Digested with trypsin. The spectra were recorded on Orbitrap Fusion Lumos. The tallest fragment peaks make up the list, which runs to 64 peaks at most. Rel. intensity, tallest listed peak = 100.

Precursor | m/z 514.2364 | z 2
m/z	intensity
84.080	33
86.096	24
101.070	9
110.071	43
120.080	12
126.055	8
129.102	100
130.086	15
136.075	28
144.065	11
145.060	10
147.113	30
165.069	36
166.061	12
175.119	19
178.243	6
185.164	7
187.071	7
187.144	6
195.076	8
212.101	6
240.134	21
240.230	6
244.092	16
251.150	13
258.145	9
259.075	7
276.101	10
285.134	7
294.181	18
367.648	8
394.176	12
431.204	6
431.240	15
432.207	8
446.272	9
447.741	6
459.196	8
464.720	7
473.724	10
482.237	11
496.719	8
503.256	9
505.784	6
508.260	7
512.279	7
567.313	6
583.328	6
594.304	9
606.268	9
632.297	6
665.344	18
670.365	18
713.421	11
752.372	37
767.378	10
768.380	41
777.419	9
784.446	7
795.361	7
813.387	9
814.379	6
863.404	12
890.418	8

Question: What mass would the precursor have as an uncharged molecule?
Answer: Subtract 1.00728 from the m/z and multiply the result by 2: 1026.458 Da.

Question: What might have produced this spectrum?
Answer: M[Oxidation]QSAYHFK
Assignment confidence: very high, 99%
Alternative assignments: n/a

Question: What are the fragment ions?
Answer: 84.080 (imm K-NH3), 101.070 (imm Q), 110.071 (imm H), 120.080 (imm F), 129.102 (y1-H2O+), 130.086 (y1-NH3+), 136.075 (imm Y), 147.113 (y1+), 212.101 (b2-CH4SO+), 259.075 (b2-NH3+), 276.101 (b2+), 294.181 (y2+), 367.648 (b6++), 431.240 (y3+), 432.207 (y7-NH3++), 459.196 (internal-SAYH), 482.237 (precursor-CH4SO++), 594.304 (y4+), 665.344 (y5+), 752.372 (y6+), 863.404 (y7-NH3+)

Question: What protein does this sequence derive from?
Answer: Uncharacterized protein (CTI16_07380, A0AAJ3RNI1), residues 51 to 58; the same sequence is also encoded elsewhere (other genes: 13).

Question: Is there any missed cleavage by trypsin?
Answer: No missed sites.

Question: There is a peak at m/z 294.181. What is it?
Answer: m/z 294.181 represents y2+, namely the last 2 residues (FK), charge 1+.

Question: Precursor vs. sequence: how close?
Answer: Calc. m/z 514.2369, error -1.0 ppm.